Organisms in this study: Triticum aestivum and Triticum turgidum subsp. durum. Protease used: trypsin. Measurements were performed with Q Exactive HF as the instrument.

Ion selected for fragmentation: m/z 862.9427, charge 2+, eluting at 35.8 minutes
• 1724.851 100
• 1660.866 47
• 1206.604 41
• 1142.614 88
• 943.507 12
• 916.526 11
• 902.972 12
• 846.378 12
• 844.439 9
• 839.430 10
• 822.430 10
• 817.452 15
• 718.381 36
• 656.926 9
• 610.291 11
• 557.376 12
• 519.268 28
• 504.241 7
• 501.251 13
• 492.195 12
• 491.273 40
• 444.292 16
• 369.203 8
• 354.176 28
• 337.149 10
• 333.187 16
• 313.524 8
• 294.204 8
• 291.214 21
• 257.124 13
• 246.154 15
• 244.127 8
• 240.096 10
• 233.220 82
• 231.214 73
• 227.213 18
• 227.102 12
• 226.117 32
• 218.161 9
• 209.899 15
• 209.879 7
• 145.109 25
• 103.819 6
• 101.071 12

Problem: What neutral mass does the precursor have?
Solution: Neutral mass = 2 × (m/z − 1.00728) = 1723.871 Da.

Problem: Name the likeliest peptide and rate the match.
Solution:
1. (itraq4)-TSWPEVVGM(ox)SAEK(itraq4), probability 0.99

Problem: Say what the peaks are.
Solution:
mz,ion
291.21,y1
1206.60,y10
246.15,b1
333.19,b2
519.27,b3
844.44,b6
943.51,b7
718.38,y6-CH4SO
817.45,y7-CH4SO
1142.61,y10-CH4SO
501.25,b3-H2O
218.16,a1
491.27,a3
145.11,whole tag

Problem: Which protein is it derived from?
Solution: Subtilisin-chymotrypsin inhibitor-2A (TRITD_1Bv1G008740, A0A9R0V384, Triticum turgidum), residues 26 to 38.

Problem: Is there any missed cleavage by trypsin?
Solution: Zero missed sites.